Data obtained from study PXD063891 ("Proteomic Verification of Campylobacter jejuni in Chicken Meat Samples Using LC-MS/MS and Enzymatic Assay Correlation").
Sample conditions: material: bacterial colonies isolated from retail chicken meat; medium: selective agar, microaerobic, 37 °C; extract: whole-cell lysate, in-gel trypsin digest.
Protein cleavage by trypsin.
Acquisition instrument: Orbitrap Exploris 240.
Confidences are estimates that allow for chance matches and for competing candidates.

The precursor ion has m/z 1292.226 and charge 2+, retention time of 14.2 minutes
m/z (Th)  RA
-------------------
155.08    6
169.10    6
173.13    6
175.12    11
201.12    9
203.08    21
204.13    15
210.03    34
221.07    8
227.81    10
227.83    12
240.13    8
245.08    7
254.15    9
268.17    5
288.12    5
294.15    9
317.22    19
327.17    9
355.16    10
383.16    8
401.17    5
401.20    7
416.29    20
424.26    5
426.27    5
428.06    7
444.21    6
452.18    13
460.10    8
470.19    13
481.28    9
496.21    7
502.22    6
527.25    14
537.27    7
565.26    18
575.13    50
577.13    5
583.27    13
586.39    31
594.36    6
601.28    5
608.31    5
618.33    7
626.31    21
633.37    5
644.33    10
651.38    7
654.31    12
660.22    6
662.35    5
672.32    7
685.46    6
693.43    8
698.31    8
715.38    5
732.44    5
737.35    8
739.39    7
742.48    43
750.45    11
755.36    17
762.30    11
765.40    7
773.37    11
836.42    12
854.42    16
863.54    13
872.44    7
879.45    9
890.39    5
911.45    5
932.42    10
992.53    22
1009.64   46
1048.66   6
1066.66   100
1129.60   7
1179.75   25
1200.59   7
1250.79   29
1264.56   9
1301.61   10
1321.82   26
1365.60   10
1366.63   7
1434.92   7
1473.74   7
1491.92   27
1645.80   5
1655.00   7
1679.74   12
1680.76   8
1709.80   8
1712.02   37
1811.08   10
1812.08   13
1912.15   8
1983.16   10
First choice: unidentified
Precursor neutral mass: 2582.437 Da